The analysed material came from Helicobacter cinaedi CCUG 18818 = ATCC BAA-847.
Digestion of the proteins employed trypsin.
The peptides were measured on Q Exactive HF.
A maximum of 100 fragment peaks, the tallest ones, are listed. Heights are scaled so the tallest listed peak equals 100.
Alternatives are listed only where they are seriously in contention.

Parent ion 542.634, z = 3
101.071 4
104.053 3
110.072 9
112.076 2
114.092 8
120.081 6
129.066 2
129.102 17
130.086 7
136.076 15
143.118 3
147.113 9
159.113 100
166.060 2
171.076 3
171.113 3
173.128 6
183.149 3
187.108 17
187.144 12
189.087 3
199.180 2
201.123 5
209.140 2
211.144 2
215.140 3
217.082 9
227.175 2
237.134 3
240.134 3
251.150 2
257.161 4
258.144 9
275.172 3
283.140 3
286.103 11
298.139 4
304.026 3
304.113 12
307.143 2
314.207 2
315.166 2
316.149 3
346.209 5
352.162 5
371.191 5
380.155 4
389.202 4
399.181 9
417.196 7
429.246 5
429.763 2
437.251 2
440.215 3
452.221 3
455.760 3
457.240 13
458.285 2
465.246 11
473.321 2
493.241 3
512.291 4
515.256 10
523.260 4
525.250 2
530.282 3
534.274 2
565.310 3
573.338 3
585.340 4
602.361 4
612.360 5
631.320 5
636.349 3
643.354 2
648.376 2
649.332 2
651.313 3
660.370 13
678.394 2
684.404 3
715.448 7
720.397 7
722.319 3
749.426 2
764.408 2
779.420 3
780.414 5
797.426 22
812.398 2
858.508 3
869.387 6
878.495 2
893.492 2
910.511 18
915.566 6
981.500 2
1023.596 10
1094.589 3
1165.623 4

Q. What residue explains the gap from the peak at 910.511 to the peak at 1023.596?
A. With a residue mass of 113.084, leucine or isoleucine (L/I) matches the gap of 113.085.

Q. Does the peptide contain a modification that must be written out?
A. None.

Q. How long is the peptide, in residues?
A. Its length is 15 residues.

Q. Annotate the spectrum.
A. a2 = 159.113; y7 = 797.426; y8 = 910.511; b2 = 187.108; y1-H2O = 129.102; y6 = 660.370; int. TDS = 304.113; int. TDS-H2O = 286.103; y9 = 1023.596; int. TD = 217.082; imm. H = 110.072; y1 = 147.113; y2-NH3 = 258.144; int. TDSI = 417.196; y13++ = 720.397; y1-NH3 = 130.086; int. VT-CO = 173.128; int. VT = 201.123; y11++ = 612.360; y3 = 346.209; int. VTD-H2O = 298.139; y2-H2O = 257.161; imm. Q = 101.071; y5 = 573.338; y2 = 275.172; int. TD-CO = 189.087; int. VTD = 316.149; y7-H2O = 779.420; y8++ = 455.760; int. II-CO = 199.180; int. SII = 314.207; int. SNL = 315.166; int. LH = 251.150; y8-NH3 = 893.492; int. II = 227.175

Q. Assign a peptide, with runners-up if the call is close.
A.
1. SVTDSIILHSNLAQK 0.99

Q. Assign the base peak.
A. Ion a2 is the peak at m/z 159.113: the first 2 residues (SV), charge 1+, minus CO.